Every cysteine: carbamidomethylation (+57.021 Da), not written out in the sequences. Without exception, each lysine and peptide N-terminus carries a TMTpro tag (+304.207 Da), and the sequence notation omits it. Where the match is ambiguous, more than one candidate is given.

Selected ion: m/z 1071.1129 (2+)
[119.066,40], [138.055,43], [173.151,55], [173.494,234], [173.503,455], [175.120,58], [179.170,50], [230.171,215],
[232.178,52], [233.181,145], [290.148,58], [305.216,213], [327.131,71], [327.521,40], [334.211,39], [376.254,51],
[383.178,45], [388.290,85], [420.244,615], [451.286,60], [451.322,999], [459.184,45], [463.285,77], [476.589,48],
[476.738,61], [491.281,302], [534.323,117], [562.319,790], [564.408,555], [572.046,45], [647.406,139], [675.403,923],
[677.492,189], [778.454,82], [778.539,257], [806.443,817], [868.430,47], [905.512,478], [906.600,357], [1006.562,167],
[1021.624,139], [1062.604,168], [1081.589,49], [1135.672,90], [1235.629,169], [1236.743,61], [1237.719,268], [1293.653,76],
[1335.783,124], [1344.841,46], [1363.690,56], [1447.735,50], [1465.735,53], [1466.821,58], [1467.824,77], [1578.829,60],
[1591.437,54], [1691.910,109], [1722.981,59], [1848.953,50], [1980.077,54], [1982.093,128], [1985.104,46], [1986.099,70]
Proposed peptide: DAALMVTNDGATILK [almost certain]
Mass error: +2.5 ppm; Share of listed intensity explained: 71%; Backbone bonds with an ion: 13 of 14; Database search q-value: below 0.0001; Protein: T-complex protein 1 subunit beta (Cct2, P80314); Position in protein: 58-72; Measured neutral mass: 2140.211 Da; Order taken from the database: G10-A11
Annotated peaks: 451.322 y1 | 675.403 b4 | 806.443 b5 | 562.319 b3 | 420.244 b1 | 564.408 y2 | 905.512 b6 | 906.600 y6 | 491.281 b2 | 778.539 y4 | 305.216 intact tag | 677.492 y3 | 1235.629 b9 | 1062.604 precursor-17^2+ | 1006.562 b7 | 647.406 a4 | 1021.624 y7 | 1335.783 y10 | 534.323 a3 | 1135.672 y8 | 778.454 a5 | 1467.824 y11 13C | 463.285 a2 | 1466.821 y11 | 1363.690 b11

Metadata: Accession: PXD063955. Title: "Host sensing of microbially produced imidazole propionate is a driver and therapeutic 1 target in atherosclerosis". Organism of origin: Mus musculus. Proteins were proteolysed with trypsin. Instrument: Orbitrap Fusion; fragmentation: HCD.